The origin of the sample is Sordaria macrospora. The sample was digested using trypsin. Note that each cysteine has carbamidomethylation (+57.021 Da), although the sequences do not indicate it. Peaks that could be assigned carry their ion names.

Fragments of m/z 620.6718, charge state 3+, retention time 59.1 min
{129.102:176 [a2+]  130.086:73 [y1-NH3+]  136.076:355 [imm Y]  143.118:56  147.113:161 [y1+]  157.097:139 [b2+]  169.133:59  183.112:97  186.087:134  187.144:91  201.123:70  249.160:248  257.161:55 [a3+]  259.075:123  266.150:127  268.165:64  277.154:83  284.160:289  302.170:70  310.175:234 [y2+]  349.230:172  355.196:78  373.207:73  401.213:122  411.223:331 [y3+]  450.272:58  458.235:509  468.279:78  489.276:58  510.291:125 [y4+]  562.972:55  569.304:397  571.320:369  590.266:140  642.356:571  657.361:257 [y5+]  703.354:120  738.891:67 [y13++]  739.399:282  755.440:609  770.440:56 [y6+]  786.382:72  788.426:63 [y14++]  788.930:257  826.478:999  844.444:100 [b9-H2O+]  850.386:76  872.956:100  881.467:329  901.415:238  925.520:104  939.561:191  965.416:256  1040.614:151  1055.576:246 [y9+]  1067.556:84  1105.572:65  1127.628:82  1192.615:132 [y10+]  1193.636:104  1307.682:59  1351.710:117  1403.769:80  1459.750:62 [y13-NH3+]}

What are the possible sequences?
VGQVGLNHGDLIFVTYK
Confidence: confident, 99%
Also possible: n/a
Apparently also in the isolation window: LSTIALALGPER (2+), giving 201.123 -> b2+, 302.170 -> b3+, 401.213 -> y3+, 458.235 -> y4+, 571.320 -> y5+, 642.356 -> y6+, 755.440 -> y7+, 826.478 -> y8+, 939.561 -> y9+, 1040.614 -> y10+